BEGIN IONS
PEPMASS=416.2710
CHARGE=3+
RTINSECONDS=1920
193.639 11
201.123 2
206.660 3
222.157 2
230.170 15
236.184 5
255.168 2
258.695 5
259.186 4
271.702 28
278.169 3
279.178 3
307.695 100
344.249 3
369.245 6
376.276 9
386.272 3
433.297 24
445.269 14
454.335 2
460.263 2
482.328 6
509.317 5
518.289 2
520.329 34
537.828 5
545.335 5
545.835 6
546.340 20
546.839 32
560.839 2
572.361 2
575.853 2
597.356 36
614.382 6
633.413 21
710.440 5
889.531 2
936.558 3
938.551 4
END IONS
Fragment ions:
193.639: b1^2+
201.123: internal-IS
230.170: whole tag
307.695: b3^2+
376.276: y1
386.272: b1
433.297: y2
482.328: b2-NH3
520.329: y3
597.356: b3-NH3
614.382: b3
633.413: y4
710.440: b4-NH3
Peptide call: [TMT6plex]-RLDISGK[TMT6plex] (prob. 90%)
Chemical formula: C49[13C]8H101N13[15N]2O15; Theoretical neutral mass: 1245.7811 Da; Mass error: +8.1 ppm; Backbone bonds with an ion: 5 of 6; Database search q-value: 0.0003; Protein: tRNA-dihydrouridine(47) synthase [NAD(P)(+)]-like (Dus3l, Q3KRC5); Protein positions: 290-296; Protein's organism: Rattus norvegicus; Neutral mass: 1245.791 Da; Order not fixed by the main ion series: L2-D3

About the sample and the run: Sampled organism(s): Rattus norvegicus. Peptides were produced with trypsin as the protease. Recorded with HCD fragmentation (instrument: Q Exactive).